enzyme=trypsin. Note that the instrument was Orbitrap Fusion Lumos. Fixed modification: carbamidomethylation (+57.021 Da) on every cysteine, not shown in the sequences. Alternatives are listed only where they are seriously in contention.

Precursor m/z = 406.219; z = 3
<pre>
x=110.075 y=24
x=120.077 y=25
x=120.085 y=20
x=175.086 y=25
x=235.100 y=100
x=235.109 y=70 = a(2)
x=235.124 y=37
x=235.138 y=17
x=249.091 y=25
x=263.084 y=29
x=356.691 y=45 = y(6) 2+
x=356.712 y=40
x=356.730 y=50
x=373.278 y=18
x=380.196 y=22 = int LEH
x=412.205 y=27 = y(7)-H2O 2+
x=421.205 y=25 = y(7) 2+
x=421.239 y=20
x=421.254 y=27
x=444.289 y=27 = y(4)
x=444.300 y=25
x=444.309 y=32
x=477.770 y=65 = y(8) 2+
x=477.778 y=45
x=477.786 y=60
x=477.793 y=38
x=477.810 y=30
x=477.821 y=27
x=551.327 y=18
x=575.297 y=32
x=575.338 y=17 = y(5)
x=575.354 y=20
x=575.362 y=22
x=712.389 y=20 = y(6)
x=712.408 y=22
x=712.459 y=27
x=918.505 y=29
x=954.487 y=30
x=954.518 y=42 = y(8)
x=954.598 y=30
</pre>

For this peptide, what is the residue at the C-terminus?
R (arginine).

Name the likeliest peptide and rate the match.
DFLEHMAVVR
P(correct): 99%

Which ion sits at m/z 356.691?
The peak at m/z 356.691 is y(6) 2+: the last 6 residues (HMAVVR), charge 2+.

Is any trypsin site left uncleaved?
Zero.